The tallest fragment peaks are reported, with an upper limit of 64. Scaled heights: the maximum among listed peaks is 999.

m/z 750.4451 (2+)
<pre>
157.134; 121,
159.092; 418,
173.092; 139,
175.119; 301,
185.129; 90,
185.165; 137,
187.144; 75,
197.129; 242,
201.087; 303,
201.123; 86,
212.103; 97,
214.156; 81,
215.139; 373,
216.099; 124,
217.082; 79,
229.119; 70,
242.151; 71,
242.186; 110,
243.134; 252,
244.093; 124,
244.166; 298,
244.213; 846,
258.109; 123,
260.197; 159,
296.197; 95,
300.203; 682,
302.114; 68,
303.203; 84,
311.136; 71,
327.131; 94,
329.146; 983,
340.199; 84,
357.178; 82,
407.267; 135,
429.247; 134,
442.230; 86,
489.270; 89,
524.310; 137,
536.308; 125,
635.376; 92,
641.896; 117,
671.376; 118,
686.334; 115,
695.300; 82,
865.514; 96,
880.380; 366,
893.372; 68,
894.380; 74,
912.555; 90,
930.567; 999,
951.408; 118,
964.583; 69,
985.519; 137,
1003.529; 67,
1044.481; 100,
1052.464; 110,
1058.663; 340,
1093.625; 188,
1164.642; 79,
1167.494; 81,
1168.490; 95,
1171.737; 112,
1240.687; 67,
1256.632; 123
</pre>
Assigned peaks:
mz,ion
260.197,y2
407.267,y3
536.308,y4
635.376,y5
930.567,y8
1058.663,y9
1171.737,y10
201.087,b2
329.146,b3
442.230,b4
865.514,b8
964.583,b9
1093.625,b10
1240.687,b11
242.186,y2-18
912.555,y8-18
641.896,y11-17^2+
311.136,b3-18
173.092,a2
296.197,internal-PVV
489.270,internal-VEFL
524.310,internal-PVVVE
671.376,internal-PVVVEF
Top candidate: AEQIKPVVVEFLK 99%
PTMs: none
Monoisotopic mass: 1498.8759 Da
Protein: MIT domain protein (EHI_093860, C4LYH7)
Protein's organism: Entamoeba histolytica

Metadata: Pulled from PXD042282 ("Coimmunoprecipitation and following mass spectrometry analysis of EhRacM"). organism=Entamoeba histolytica HM-1:IMSS. Sample conditions: strain: HM-1:IMSS; material: trophozoites; genotype: HA-EhRacM overexpression; treatment: DSP crosslinking; medium: BIS medium; extract: anti-HA co-immunoprecipitation eluate. The digestion used trypsin. Measurements were performed with Orbitrap Fusion Lumos as the instrument.